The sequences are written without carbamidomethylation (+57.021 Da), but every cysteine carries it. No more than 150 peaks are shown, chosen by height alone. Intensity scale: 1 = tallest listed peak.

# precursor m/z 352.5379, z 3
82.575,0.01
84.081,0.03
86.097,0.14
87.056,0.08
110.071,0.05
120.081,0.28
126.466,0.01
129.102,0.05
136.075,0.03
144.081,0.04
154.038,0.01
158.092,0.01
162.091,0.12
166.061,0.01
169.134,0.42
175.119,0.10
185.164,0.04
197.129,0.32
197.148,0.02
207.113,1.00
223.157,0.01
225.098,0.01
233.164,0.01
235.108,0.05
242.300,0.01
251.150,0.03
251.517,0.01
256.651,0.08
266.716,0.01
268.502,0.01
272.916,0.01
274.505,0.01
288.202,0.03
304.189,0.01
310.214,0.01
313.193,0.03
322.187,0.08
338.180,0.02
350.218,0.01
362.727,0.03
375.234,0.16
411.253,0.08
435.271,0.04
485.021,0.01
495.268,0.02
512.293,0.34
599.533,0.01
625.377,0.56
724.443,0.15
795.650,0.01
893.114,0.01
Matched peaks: 175.119 -> y1, 288.202 -> y2, 375.234 -> y3, 512.293 -> y4, 256.651 -> y4++, 625.377 -> y5, 313.193 -> y5++, 724.443 -> y6, 362.727 -> y6++, 411.253 -> y7++, 274.505 -> y7+++, 235.108 -> b2, 158.092 -> y1-NH3, 495.268 -> y4-NH3, 304.189 -> y5-H2O++, 207.113 -> a2, 169.134 -> int PV-CO, 197.129 -> int PV, 223.157 -> int IH-CO, 225.098 -> int HS, 251.150 -> int IH, 310.214 -> int PVI, 338.180 -> int IHS, 350.218 -> int VIH, 86.097 -> Imm-L/I, 110.071 -> Imm-H, 120.081 -> Imm-F
Peptide call: SFPVIHSIR, probability 0.99
Modified residues: none; Calculated mass: 1054.5924 Da; Bond coverage: 7 of 8; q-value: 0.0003; From protein: Uncharacterized protein (SMACR_06570, A0A8S8ZS39); Specificity: one end was not made by the enzyme; Residues the ladder does not order: S1-F2

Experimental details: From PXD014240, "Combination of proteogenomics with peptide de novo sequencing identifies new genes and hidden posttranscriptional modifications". The biological material was derived from Sordaria macrospora. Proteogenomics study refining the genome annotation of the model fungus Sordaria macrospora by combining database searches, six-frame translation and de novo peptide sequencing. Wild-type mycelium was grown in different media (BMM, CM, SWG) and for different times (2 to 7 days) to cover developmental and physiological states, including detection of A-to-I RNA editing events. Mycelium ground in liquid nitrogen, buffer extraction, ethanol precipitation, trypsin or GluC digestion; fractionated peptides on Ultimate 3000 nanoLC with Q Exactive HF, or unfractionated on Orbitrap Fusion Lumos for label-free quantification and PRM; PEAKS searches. Experimental condition: strain: R19027 (wild type); genotype: wild type; genome: PRJNA391581; material: mycelium; time: 7 days; medium: BMM liquid medium; method: trypsin digestion, pH 8. Digested with trypsin.